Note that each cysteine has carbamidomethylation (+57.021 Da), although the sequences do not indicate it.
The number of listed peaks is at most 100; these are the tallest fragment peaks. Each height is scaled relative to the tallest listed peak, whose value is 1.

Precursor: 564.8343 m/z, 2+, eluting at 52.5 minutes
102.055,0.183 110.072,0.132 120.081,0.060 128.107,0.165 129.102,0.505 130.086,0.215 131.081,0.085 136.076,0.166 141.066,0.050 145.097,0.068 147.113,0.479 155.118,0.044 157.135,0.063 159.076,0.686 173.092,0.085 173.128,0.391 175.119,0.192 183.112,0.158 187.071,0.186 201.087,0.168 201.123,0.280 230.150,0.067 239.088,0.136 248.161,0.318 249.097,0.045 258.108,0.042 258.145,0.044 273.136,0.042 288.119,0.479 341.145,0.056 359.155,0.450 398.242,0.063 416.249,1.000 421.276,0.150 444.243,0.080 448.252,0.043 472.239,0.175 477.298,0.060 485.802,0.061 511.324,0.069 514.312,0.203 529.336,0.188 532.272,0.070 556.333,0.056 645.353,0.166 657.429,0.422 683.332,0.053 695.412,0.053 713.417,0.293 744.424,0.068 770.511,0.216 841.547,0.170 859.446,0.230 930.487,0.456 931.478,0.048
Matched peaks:
y1: 147.113
y2: 248.161
y4: 416.249
y5: 529.336
y6: 657.429
y7: 770.511
y8: 841.547
y8^2: 421.276
y9^2: 485.802
y10^2: 514.312
b2: 159.076
b3: 288.119
b4: 359.155
b5: 472.239
b7: 713.417
y1-H2O: 129.102
y1-NH3: 130.086
y2-H2O: 230.150
y4-H2O: 398.242
y5-H2O: 511.324
b2-H2O: 141.066
b4-H2O: 341.145
b7-H2O: 695.412
a2: 131.081
a5: 444.243
int. AT-CO: 145.097
int. AT: 173.092
int. GE: 187.071
int. EA: 201.087
int. GEA: 258.108
E immonium: 102.055
Sequence: TGEAIKIPATK
Certainty: 99%
Modified residues: none
Molecular formula: C50H89N13O16
Backbone bonds with an ion: 9 of 10
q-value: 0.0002
Measured neutral mass: 1127.654 Da
Order not fixed by the main ion series: P8-A9

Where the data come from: The protease used was trypsin. Instrument and fragmentation method: Q Exactive HF, HCD.